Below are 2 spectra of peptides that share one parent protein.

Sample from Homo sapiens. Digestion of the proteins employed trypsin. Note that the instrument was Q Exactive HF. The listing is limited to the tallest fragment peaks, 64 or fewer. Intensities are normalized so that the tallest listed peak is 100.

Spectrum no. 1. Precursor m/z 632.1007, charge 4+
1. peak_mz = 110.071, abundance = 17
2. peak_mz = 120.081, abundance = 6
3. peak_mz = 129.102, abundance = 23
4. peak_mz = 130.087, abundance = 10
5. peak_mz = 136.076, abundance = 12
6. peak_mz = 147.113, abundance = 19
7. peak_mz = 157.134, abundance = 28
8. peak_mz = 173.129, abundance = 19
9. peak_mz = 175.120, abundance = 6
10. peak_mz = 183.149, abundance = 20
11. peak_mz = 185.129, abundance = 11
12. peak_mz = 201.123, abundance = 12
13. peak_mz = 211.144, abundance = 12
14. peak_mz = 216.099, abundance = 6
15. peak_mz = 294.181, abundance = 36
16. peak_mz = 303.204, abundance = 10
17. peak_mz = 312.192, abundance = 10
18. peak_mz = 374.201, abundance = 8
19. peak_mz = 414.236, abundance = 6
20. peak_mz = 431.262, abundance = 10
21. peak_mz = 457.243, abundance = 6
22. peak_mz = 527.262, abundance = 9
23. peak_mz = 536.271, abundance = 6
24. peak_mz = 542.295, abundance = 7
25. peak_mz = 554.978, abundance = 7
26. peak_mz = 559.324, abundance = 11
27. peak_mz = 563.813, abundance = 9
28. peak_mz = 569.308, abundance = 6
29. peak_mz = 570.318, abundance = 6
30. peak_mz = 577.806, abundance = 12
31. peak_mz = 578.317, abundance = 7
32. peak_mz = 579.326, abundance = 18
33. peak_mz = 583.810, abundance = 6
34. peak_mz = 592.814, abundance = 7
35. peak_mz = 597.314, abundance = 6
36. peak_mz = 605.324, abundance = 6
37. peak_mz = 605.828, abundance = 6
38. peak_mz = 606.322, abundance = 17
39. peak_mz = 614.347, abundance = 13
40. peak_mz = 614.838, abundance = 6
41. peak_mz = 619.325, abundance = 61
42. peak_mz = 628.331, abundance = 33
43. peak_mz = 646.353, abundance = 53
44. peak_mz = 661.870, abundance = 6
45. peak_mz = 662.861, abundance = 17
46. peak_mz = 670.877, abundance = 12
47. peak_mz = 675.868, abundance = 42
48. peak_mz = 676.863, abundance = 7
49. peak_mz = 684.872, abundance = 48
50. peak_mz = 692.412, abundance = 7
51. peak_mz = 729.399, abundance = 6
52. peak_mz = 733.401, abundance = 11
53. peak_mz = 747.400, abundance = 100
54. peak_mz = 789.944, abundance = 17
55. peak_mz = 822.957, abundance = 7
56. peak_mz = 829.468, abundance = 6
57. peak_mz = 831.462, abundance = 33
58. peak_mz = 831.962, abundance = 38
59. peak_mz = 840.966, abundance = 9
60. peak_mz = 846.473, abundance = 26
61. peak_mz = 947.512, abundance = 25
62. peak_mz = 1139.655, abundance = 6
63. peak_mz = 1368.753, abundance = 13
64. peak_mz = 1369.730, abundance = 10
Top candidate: ALGTHVIHSTHTLPLTVTSQQGVK
Match confidence: 99%
Peak labels: immonium H 110.071, y1-H2O 129.102, y1-NH3 130.087, y1 147.113, a2 157.134, int(TV-CO) 173.129, int(LP-CO) 183.149, b2 185.129, int(TV) 201.123, int(LP) 211.144, int(SQ) 216.099, int(TLP-H2O) 294.181, y3 303.204, int(TLP) 312.192, y7^2+ 374.201, y4-NH3 414.236, y4 431.262, y5-NH3 542.295, y5 559.324, y11-H2O^2+ 570.318, b11^2+ 577.806, b6 579.326, y23^4+ 614.347, b12-H2O^2+ 619.325, b12^2+ 628.331, y6 646.353, b13-H2O^2+ 675.868, b13^2+ 684.872, b7 692.412, y7-H2O 729.399, b14^2+ 733.401, y7 747.400, b15^2+ 789.944, b8 829.468, b16-H2O^2+ 831.462, b16-H2O^2+ isotope 831.962, y8 846.473, y9 947.512, y11-H2O 1139.655, b13 1368.753

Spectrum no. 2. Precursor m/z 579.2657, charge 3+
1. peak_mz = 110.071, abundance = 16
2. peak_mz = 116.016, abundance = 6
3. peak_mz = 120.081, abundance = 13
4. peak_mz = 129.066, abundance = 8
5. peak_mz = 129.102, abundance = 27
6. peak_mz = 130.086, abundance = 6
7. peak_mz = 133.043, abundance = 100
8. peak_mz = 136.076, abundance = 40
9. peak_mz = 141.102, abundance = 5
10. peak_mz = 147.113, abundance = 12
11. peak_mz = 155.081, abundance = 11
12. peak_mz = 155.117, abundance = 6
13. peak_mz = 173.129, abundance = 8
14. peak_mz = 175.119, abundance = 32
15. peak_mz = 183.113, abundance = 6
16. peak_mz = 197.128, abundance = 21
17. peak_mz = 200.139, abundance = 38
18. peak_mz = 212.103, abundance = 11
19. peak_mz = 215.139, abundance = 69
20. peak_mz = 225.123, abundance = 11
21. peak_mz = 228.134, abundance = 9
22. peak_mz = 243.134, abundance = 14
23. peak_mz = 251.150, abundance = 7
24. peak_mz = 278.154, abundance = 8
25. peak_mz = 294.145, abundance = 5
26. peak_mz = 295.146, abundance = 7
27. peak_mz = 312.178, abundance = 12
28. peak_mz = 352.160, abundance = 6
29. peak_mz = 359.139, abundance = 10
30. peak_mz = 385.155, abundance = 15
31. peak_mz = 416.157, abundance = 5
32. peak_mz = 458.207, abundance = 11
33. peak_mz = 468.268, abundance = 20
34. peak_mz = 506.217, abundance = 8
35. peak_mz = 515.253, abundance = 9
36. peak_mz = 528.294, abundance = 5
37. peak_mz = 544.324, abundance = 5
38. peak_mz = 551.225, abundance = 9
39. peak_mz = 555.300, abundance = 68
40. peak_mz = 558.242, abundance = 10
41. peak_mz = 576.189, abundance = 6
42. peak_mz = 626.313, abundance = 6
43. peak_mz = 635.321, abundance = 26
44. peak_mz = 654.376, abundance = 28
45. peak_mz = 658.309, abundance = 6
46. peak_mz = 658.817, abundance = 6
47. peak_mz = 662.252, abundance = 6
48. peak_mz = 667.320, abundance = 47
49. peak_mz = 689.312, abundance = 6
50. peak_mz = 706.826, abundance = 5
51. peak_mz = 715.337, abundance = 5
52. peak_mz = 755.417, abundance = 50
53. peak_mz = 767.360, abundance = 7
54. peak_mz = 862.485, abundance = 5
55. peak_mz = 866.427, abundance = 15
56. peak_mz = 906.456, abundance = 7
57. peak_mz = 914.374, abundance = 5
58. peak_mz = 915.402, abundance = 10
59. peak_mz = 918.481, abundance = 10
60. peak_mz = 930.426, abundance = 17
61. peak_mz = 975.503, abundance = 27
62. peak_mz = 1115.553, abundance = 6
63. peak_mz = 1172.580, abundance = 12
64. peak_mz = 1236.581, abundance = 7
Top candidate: EIC[Carbamidomethyl]PGGM[Oxidation]GYTVSGVHR
Match confidence: 99%
Peak labels: immonium H 110.071, immonium C(cam) 133.043, immonium Y 136.076, int(PG) 155.081, y1 175.119, int(PGG) 212.103, a2 215.139, b2-H2O 225.123, b2 243.134, y5^2+ 278.154, y2 312.178, int(PGGM[Oxidation]) 359.139, b3-H2O 385.155, int(PGGM[Oxidation]G) 416.157, y4 468.268, y5 555.300, y13-CH4SO^2+ 635.321, y6 654.376, y13-H2O^2+ 658.309, y13^2+ 667.320, y7 755.417, y8 918.481, y9 975.503, y11-CH4SO 1115.553, y12-CH4SO 1172.580, y12 1236.581

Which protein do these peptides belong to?
Latent-transforming growth factor beta-binding protein 1 (LTBP1, Q14766).